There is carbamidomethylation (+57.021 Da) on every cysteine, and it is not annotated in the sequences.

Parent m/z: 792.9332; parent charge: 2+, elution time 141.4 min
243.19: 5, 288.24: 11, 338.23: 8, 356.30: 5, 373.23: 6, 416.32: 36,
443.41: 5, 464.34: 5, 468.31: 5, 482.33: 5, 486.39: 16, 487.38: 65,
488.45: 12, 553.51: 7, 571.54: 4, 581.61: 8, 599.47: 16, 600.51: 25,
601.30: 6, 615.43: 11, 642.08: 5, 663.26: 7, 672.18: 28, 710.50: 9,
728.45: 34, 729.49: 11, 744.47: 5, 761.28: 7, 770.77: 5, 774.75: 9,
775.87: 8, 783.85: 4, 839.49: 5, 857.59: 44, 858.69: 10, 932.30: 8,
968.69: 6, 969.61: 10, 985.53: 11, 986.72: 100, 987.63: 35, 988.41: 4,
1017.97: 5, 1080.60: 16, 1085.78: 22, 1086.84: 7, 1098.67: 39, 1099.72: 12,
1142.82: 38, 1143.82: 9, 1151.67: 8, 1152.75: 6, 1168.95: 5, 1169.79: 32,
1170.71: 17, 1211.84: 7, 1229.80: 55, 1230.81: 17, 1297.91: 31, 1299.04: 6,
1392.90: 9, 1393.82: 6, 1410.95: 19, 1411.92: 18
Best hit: ELISGVEEQLAQLR - confident
Formula: C68H117N19O24 | Precursor error: -0.0 ppm | Share of listed intensity explained: 85% | Bonds covered: 11 of 13 | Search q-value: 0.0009 | Precursor neutral mass: 1583.852 Da
Fragment matches:
b2: 243.19
y2: 288.24
b3-H2O: 338.23
b3: 356.30
y3: 416.32
b4: 443.41
b5-H2O: 482.33
y4: 487.38
y4 13C: 488.45
a6: 571.54
b6-H2O: 581.61
b6: 599.47
y5: 600.51
y11^2+: 615.43
y12^2+: 672.18
b7-H2O or y6-H2O: 710.50
y6 or b7: 728.45
y7: 857.59
y7 13C: 858.69
y8-NH3: 969.61
b9: 985.53
y8: 986.72
y8 13C: 987.63
b10-H2O: 1080.60
y9: 1085.78
y9 13C: 1086.84
b10: 1098.67
b10 13C: 1099.72
y10: 1142.82
y10 13C: 1143.82
b11-H2O: 1151.67
b11: 1169.79
b11 13C: 1170.71
y11-H2O: 1211.84
y11: 1229.80
y11 13C: 1230.81
b12: 1297.91
b12 13C: 1299.04
b13-H2O: 1392.90
b13: 1410.95
b13 13C: 1411.92

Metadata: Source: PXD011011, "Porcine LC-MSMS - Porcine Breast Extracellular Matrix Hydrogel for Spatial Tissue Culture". The sample was obtained from Sus scrofa domesticus. Breast fatty tissue homogenised, defatted, decellularised with Triton X-100 or CHAPSO plus lipase, lyophilised; ECM proteins extracted with NaCl and urea/thiourea gradient, pooled, dialysed; LC-MS/MS on LTQ Orbitrap Elite. The sample: material: decellularized breast fatty tissue extracellular matrix. Proteins were digested with trypsin. What were the spectra measured on? LTQ Orbitrap Elite. The fragment scans are low resolution (about ±0.5 m/z).